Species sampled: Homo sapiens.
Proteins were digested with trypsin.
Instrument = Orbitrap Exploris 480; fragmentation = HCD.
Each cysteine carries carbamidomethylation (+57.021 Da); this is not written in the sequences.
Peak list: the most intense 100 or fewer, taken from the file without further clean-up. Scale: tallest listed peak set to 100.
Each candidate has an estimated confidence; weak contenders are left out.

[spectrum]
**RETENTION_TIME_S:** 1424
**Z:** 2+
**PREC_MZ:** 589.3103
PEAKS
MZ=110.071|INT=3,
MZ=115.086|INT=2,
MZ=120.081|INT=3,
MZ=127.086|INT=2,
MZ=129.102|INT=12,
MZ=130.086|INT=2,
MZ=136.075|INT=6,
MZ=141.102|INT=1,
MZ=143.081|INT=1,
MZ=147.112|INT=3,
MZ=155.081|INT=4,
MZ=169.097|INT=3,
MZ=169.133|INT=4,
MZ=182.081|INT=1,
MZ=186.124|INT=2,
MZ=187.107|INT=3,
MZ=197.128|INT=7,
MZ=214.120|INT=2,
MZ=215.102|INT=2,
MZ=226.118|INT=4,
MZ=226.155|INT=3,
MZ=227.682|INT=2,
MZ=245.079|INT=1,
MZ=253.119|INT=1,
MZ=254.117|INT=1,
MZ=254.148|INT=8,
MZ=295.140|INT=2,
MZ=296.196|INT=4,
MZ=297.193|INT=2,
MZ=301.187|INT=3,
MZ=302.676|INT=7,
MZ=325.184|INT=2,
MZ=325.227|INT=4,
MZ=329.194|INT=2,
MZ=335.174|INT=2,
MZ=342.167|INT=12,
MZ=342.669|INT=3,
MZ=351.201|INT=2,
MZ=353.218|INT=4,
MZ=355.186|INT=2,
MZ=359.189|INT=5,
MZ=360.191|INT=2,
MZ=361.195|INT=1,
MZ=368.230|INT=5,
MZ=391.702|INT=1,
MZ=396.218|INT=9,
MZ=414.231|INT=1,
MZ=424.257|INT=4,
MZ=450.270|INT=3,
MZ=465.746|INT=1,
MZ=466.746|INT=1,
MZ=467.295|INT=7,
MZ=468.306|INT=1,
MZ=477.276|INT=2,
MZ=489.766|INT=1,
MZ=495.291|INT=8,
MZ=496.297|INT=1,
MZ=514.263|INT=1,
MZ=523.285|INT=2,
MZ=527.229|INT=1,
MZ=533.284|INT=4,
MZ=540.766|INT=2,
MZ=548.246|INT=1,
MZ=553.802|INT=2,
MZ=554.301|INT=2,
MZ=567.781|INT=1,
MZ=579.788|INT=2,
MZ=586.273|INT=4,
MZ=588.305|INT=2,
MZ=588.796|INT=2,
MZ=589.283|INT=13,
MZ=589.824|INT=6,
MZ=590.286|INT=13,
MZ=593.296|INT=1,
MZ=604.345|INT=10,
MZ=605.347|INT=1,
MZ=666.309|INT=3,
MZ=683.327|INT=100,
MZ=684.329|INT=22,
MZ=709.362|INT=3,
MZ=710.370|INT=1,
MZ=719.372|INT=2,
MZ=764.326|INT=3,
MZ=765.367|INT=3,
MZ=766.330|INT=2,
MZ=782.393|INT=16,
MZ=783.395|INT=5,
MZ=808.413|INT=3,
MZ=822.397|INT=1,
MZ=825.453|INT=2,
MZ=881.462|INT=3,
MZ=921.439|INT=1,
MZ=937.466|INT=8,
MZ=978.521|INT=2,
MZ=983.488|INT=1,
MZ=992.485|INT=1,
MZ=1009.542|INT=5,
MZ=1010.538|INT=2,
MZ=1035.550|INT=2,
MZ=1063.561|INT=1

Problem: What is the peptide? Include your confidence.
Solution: {"AAGPVVPPCPGR": 0.99}

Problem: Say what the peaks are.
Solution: 115.086 (a2), 127.086 (internal GP-CO), 143.081 (b2), 155.081 (internal GP), 169.133 (internal PV-CO), 197.128 (internal PV), 226.118 (internal AGP), 254.148 (internal GPV), 296.196 (internal PVV), 325.184 (internal AGPV), 329.194 (y3), 342.167 (y6++), 342.669 (y6++ 13C), 353.218 (internal GPVV), 368.230 (a5), 391.702 (y7++), 396.218 (b5), 467.295 (a6), 477.276 (b6-H2O), 489.766 (y9++), 495.291 (b6), 496.297 (b6 13C), 553.802 (y11++), 554.301 (y11++ 13C), 586.273 (y5), 666.309 (y6-NH3), 683.327 (y6), 684.329 (y6 13C), 765.367 (y7-NH3), 782.393 (y7), 783.395 (y7 13C), 881.462 (y8), 978.521 (y9), 1035.550 (y10)

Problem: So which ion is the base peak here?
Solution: m/z 683.327 is assigned as y6, that is, the last 6 residues (PPCPGR), charge 1+.

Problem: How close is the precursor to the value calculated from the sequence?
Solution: Error in ppm: -1.1 (calculated m/z 589.3110).

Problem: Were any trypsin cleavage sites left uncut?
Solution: None.

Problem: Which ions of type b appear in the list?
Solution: b2, b5 and b6.